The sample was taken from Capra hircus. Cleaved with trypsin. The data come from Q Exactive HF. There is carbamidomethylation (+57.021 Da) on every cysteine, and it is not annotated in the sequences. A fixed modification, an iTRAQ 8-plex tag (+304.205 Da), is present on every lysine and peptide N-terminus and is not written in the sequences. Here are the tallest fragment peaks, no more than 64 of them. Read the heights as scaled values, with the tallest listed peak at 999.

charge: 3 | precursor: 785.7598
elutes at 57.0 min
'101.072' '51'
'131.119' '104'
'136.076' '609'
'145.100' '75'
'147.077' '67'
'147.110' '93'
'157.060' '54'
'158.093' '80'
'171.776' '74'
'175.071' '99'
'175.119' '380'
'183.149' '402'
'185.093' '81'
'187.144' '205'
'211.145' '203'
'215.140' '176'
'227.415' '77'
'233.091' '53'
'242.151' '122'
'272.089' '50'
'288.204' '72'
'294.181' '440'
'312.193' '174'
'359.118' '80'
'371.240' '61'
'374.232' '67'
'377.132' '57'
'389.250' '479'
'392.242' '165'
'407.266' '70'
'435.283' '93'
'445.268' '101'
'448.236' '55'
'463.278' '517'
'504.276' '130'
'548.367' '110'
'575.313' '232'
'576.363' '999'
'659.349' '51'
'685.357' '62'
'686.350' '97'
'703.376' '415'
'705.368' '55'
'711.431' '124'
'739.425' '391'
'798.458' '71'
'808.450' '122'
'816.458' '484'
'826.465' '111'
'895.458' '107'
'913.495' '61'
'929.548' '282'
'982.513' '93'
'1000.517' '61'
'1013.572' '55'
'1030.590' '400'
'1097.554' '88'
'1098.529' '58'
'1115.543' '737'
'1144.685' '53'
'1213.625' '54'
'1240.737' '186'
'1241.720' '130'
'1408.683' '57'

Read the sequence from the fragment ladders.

The precursor at m/z 785.7598, charge 3+, has a neutral mass of 2354.258 Da.

With water plus a proton (19.018) as the starting point, the y ladder from the C-terminus reads:
y1 175.119: +156.101 = R
y2 288.204: +113.085 = L/I
y3 389.250: +101.046 = T
y4 504.276: +115.026 = D
y5 575.313: +71.037 = A
y6 703.376: +128.063 = Q
y7 816.458: +113.082 = L/I
y8 929.548: +113.090 = L/I
y9 1030.590: +101.042 = T
y11 1240.737: +210.147 = a gap (could be L/I + P, in either order)
Spacing between the final y ion and MH+: 1114.53 = an open gap

b ladder, read from the N-terminal end, beginning with a proton (1.007):
b1 392.242: +391.235 = S with the terminal +304.21
b2 463.278: +71.036 = A
b3 576.363: +113.085 = L/I
b4 739.425: +163.062 = Y
b5 826.465: +87.040 = S
b6 913.495: +87.030 = S
b7 1000.517: +87.022 = S
b8 1115.543: +115.026 = D

Partial sequence: SALYSSSD(210.147 Da)TLLQADTLR. L is written for L/I.

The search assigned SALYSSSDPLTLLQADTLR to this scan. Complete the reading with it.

PL weighs 210.137, for the gap of 210.147.
Whole peptide: calculated 2354.264 Da, measured 2354.258.

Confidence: 0.99
Explained peaks:
576.36	b3
1115.54	b8
136.08	imm. Y
463.28	b2
816.46	y7
389.25	y3
294.18	internal-PLT-H2O
703.38	y6
183.15	internal-PL-CO
1030.59	y9
739.43	b4
175.12	y1
929.55	y8
575.31	y5
187.14	internal-LT-CO
211.15	internal-PL
1240.74	y11
215.14	internal-LT
312.19	internal-PLT
392.24	b1
504.28	y4
711.43	a4
808.45	b5-H2O
242.15	internal-LQ
826.47	b5
548.37	a3
445.27	b2-H2O
175.07	internal-SS
686.35	y6-NH3
982.51	y18++
435.28	a2
1097.55	b8-H2O
158.09	y1-NH3
288.20	y2
798.46	y7-H2O
147.08	internal-SS-CO
685.36	y6-H2O
1000.52	b7
371.24	y3-H2O
913.50	b6
377.13	internal-SSSD
1013.57	y9-NH3
157.06	internal-SS-H2O
101.07	imm. Q